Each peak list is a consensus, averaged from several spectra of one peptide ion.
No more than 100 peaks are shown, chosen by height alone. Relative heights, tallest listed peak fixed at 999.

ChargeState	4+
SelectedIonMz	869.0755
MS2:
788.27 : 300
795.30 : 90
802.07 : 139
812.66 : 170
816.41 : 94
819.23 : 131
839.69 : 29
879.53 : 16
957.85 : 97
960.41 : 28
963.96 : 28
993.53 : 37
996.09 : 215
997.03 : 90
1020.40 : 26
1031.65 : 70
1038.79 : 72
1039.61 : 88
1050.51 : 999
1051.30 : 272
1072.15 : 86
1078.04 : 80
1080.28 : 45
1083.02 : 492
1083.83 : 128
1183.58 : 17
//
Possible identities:
1. NIYDEKDDS(ph)HDDNDDGDNMENHMNGIENK - 50%
2. NIY(ph)DEKDDSHDDNDDGDNMENHMNGIENK - 10%
What each peak is (best match): 802.07 y14²⁺; 1031.65 y18²⁺; 1083.02 y27³⁺; 993.53 b8; 788.27 y7-NH3; 1050.51 y27-H3PO4³⁺

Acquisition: Taxon: Plasmodium falciparum. Frag. method: CID. Fragment m/z values are accurate only to about 0.5.